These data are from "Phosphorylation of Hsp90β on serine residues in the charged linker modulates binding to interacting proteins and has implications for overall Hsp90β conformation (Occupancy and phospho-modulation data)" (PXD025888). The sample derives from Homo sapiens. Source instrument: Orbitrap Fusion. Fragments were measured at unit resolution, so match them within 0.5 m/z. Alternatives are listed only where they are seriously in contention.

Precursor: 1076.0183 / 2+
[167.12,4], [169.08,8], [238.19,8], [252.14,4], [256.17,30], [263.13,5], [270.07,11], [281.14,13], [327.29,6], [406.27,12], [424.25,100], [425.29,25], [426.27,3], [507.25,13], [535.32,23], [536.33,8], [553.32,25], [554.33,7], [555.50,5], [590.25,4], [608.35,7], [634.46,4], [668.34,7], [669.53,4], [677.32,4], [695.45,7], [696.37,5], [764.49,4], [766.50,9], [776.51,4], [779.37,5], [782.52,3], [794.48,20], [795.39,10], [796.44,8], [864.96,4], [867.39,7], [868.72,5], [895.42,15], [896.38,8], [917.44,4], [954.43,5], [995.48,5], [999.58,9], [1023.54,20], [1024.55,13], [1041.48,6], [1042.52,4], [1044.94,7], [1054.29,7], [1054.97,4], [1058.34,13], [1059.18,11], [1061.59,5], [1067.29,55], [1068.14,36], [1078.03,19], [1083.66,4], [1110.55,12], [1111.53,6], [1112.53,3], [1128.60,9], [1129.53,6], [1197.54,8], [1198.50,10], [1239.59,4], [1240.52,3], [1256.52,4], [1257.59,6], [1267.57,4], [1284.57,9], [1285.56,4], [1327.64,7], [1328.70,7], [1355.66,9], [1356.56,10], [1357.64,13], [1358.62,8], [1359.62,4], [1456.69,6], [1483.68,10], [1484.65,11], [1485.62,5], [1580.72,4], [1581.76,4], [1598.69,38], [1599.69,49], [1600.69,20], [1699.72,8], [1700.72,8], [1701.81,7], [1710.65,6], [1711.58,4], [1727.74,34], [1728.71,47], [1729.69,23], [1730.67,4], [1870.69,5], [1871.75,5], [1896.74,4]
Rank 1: R(+10)NPETSVTQSSSAQDEPATK(+8)
How sure: 0.99
Modifications: a heavy SILAC label on R1 and a heavy SILAC label on K20
Protein: Pre-mRNA-splicing factor CWC22 homolog (CWC22, Q9HCG8)
Residues: 97-116
Species: Homo sapiens
Precursor neutral mass: 2150.022 Da
Annotation: {"y2-H2O": 238.19, "y2": 256.17, "b2-H2O": 263.13, "b2": 281.14, "y3": 327.29, "y4-H2O": 406.27, "y4": 424.25, "y4 M+1": 425.29, "b4": 507.25, "y5-H2O": 535.32, "y5": 553.32, "y5 M+1": 554.33, "b5-H2O": 590.25, "b5": 608.35, "y6": 668.34, "y6 M+1": 669.53, "b6-H2O": 677.32, "b6": 695.45, "a7": 766.50, "b7-H2O": 776.51, "y7-NH3": 779.37, "b7": 794.48, "b7 M+1": 795.39, "y7": 796.44, "y8": 867.39, "b8": 895.42, "b8 M+1": 896.38, "y9": 954.43, "a9": 995.48, "b9": 1023.54, "b9 M+1": 1024.55, "y10": 1041.48, "y10 M+1": 1042.52, "prec-H2O²⁺": 1067.29, "b10": 1110.55, "y11": 1128.60, "y11 M+1": 1129.53, "b11": 1197.54, "y12-NH3": 1239.59, "y12-NH3 M+1": 1240.52, "b12-NH3": 1267.57, "b12": 1284.57, "b12 M+1": 1285.56, "a13": 1327.64, "b13": 1355.66, "b13 M+1": 1356.56, "y13": 1357.64, "y13 M+1": 1358.62, "y14": 1456.69, "b14": 1483.68, "b14 M+1": 1484.65, "b15-H2O": 1580.72, "b15-NH3": 1581.76, "b15": 1598.69, "b16-NH3": 1710.65, "b16-NH3 M+1": 1711.58, "b16": 1727.74}